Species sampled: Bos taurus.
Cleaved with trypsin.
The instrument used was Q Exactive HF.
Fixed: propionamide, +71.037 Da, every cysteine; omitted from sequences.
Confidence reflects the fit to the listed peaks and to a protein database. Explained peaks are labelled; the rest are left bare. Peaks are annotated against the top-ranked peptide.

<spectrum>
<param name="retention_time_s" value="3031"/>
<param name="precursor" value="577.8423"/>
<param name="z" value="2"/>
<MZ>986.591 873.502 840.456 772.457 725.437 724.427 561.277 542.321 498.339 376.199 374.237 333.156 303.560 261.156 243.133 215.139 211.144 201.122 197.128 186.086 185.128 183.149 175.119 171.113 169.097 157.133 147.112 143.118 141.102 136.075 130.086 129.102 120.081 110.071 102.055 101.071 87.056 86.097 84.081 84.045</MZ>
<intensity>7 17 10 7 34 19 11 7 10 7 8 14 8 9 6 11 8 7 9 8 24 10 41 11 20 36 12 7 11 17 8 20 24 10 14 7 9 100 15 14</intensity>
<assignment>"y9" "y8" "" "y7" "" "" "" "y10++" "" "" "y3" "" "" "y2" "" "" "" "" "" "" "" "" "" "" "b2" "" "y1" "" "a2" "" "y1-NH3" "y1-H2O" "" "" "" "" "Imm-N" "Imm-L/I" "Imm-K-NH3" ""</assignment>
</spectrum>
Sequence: APITDIAVINK [secure]
Chemical formula: C52H91N13O16; Calculated monoisotopic mass: 1153.6707 Da; Matched intensity: 40%; Cleavages seen: 7 of 10; Species: Bos taurus; Neutral mass: 1153.670 Da